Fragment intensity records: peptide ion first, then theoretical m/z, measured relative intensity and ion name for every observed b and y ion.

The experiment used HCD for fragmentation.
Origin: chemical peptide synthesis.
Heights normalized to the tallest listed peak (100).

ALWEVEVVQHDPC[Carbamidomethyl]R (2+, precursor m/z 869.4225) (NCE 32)
175.119 -- 9 "y1" / 185.128 -- 6 "b2" / 371.208 -- 16 "b3" / 432.202 -- 100 "y3" / 500.250 -- 23 "b4"
505.745 -- 1 "y8 2+" / 547.229 -- 11 "y4" / 570.267 -- 4 "y9 2+" / 599.319 -- 11 "b5" / 619.801 -- 8 "y10 2+"
684.288 -- 20 "y5" / 728.361 -- 10 "b6" / 777.362 -- 15 "y12 2+" / 812.347 -- 26 "y6" / 827.430 -- 6 "b7"
833.904 -- 1 "y13 2+" / 911.415 -- 36 "y7" / 926.498 -- 4 "b8" / 1010.484 -- 26 "y8" / 1139.526 -- 42 "y9"
1238.595 -- 27 "y10" / 1306.643 -- 8 "b11" / 1367.637 -- 16 "y11" / 1553.717 -- 3 "y12"

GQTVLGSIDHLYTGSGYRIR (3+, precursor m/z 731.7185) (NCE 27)
175.119 -- 2 "y1" / 186.087 -- 22 "b2" / 287.135 -- 18 "b3" / 386.203 -- 7 "b4" / 499.287 -- 4 "b5"
593.322 -- 1 "y10 2+" / 661.852 -- 24 "y11 2+" / 719.365 -- 6 "y12 2+" / 775.907 -- 5 "y13 2+" / 819.423 -- 15 "y14 2+"
847.934 -- 100 "y15 2+" / 904.476 -- 95 "y16 2+" / 954.010 -- 29 "y17 2+" / 1004.534 -- 46 "y18 2+"

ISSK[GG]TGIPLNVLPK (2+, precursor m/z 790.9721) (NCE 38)
147.113 -- 24 "y1" / 201.123 -- 12 "b2" / 244.166 -- 100 "y2" / 357.250 -- 21 "y3" / 456.318 -- 8 "y4"
530.293 -- 4 "b4" / 570.361 -- 5 "y5" / 631.341 -- 4 "b5" / 688.362 -- 10 "b6" / 780.498 -- 67 "y7"
801.446 -- 12 "b7" / 893.582 -- 3 "y8" / 950.603 -- 18 "y9" / 1011.583 -- 2 "b9" / 1051.651 -- 21 "y10"
1125.626 -- 3 "b10"

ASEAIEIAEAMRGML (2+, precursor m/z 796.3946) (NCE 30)
132.102 -- 13 "y1" / 159.076 -- 14 "b2" / 288.119 -- 33 "b3" / 359.156 -- 72 "b4" / 472.240 -- 15 "b5"
476.265 -- 12 "y4" / 601.283 -- 20 "b6" / 607.305 -- 15 "y5" / 678.343 -- 34 "y6" / 714.367 -- 5 "b7"
807.385 -- 42 "y7" / 878.422 -- 98 "y8" / 991.506 -- 60 "y9" / 1120.549 -- 100 "y10" / 1233.633 -- 27 "y11"
1272.625 -- 8 "b12" / 1304.670 -- 16 "y12" / 1329.647 -- 7 "b13"